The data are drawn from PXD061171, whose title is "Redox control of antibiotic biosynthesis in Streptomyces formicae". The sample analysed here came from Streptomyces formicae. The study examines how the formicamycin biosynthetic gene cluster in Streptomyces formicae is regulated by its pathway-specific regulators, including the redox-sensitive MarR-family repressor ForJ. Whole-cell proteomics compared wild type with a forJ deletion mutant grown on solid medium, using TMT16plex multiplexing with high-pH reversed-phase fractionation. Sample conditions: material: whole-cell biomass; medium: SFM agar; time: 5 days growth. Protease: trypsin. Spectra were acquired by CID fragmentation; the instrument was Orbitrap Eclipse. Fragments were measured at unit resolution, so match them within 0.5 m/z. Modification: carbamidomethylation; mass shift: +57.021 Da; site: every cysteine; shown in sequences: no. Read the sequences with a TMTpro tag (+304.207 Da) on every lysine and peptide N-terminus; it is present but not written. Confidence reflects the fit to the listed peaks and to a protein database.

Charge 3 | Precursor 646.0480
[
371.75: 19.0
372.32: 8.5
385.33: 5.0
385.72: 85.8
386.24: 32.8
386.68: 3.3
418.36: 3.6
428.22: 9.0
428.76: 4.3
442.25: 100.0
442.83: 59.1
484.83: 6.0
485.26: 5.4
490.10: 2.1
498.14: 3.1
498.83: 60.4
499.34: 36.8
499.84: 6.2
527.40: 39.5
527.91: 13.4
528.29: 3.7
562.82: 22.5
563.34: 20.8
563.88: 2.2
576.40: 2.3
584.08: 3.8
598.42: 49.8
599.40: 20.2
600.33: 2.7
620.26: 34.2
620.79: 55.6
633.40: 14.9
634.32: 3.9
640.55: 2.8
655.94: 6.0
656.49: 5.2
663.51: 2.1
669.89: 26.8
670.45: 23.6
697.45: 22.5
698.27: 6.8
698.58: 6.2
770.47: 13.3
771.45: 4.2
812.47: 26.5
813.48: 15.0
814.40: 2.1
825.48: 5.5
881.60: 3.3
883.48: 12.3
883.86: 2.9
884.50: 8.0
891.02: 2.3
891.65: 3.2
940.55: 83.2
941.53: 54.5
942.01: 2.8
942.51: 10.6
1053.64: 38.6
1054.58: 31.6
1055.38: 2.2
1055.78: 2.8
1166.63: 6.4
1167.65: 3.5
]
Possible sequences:
#1 IASGHLLGADVPVNLR - near certain, 99%
Mods: only the fixed ones
Formula: C80[13C]7H147N23[15N]2O24
Bonds covered: 9 of 15
Protein match: Malate dehydrogenase (mdh, A0A291QDZ5)
Protein's organism: Streptomyces formicae
Observed mass: 1935.122 Da
Residues the ladder does not order: A2-S3, G8-A9, P12-L15
Peaks accounted for:
ion	m/z
b5 2+	385.72
b1	418.36
y8 2+ or b6 2+	442.25
b7 2+	498.83
y10 2+ or b8 2+	527.40
b9 2+	562.82
b3	576.40
y11 2+	584.08
y5	598.42
y5 isotope	599.40
b10 2+	620.79
b4	633.40
b4 isotope	634.32
b11 2+	669.89
y6	697.45
y6 isotope	698.27
b5	770.47
b5 isotope	771.45
y7	812.47
y7 isotope	813.48
b15 2+	881.60
y8 or b6	883.48
y9	940.55
y9 isotope	941.53
y10 or b8	1053.64
y11	1166.63
y11 isotope	1167.65